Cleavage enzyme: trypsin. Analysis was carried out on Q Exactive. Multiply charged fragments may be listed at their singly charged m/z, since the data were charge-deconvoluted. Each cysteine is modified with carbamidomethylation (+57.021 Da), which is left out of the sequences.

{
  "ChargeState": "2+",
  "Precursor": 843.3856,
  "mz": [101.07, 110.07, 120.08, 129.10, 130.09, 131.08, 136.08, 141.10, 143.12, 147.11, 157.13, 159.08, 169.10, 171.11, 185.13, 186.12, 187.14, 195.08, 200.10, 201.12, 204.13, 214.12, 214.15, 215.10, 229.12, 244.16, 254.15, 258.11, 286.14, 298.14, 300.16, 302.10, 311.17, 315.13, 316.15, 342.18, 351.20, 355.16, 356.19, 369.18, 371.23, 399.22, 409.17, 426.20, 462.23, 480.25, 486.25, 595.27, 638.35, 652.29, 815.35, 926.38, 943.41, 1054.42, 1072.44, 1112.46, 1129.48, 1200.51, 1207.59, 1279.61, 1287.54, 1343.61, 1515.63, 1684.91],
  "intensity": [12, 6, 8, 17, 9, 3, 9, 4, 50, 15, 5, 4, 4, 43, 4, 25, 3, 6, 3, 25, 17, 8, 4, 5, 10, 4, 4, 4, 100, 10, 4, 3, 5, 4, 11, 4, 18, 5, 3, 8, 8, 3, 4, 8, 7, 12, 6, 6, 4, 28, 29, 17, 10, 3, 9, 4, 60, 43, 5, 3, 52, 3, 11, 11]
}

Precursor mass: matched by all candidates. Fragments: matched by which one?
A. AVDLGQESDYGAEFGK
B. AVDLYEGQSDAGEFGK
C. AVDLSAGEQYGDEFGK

(C)
b and y ions matched: 9 for A, 9 for B and 16 for C.

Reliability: 99%
Matched peaks:
  101.07 imm. Q
  120.08 imm. F
  129.10 y1-H2O
  130.09 y1-NH3
  131.08 internal-SA-CO
  136.08 imm. Y
  143.12 a2
  147.11 y1
  159.08 internal-SA
  171.11 b2
  186.12 y2-H2O
  201.12 internal-LS
  204.13 y2
  215.10 internal-VD
  229.12 internal-DL
  258.11 internal-EQ
  286.14 b3
  298.14 internal-DLS-H2O
  302.10 internal-GDE
  315.13 internal-GEQ
  316.15 internal-DLS
  351.20 y3
  371.23 a4
  399.22 b4
  462.23 y4-H2O
  480.25 y4
  486.25 b5
  595.27 y5
  652.29 y6
  815.35 y7
  926.38 y8-NH3
  943.41 y8
  1072.44 y9
  1112.46 y10-NH3
  1129.48 y10
  1200.51 y11
  1287.54 y12